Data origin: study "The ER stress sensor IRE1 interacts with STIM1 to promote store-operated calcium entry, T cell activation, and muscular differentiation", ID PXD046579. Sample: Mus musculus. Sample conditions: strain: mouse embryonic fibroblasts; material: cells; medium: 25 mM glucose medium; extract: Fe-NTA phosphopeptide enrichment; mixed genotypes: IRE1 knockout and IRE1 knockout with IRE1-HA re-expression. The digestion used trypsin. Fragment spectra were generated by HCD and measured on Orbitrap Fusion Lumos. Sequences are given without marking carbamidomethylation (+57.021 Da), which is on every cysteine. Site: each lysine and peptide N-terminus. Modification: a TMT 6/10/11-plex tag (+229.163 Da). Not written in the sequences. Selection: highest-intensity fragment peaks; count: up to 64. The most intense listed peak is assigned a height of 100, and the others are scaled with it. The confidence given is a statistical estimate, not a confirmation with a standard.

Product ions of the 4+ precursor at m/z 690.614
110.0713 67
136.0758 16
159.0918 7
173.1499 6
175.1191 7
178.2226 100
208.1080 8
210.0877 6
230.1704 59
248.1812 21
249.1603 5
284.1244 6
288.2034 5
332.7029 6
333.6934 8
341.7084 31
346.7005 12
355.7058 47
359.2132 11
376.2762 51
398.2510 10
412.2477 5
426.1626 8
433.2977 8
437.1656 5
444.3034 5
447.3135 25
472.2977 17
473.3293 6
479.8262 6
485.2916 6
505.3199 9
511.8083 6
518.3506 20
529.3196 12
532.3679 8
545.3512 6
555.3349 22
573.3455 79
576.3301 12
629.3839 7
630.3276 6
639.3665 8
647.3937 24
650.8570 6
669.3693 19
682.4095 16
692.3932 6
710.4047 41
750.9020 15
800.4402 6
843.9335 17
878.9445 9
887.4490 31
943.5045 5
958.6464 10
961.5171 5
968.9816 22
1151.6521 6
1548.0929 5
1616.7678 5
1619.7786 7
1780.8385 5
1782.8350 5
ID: ELTHIYSGEYWECKEK
Match probability: 99%
Other candidates: none in contention
Monoisotopic mass: 2758.4245 Da | Explained intensity: 60% | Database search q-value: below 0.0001 | Protein: Oxysterol-binding protein 1 (Osbp, Q3B7Z2)
Fragment matches: y1 (376.2762) | y2 (505.3199) | y4^2+ (511.8083) | y5 (1151.6521) | y5^2+ (576.3301) | y6^2+ (669.3693) | y7^2+ (750.9020) | y9^2+ (843.9335) | y10^2+ (887.4490) | y11^2+ (968.9816) | b1 (359.2132) | b2 (472.2977) | b3 (573.3455) | b4 (710.4047) | b4^2+ (355.7058) | b5^2+ (412.2477) | b9^2+ (630.3276) | y10-17^2+ (878.9445) | b3-18 (555.3349) | b4-18 (692.3932) | b4-18^2+ (346.7005) | a2 (444.3034) | a3 (545.3512) | a4 (682.4095) | internal YSGE (437.1656) | imm. H (110.0713) | imm. Y (136.0758) | imm. W (159.0918) | tag ion (230.1704)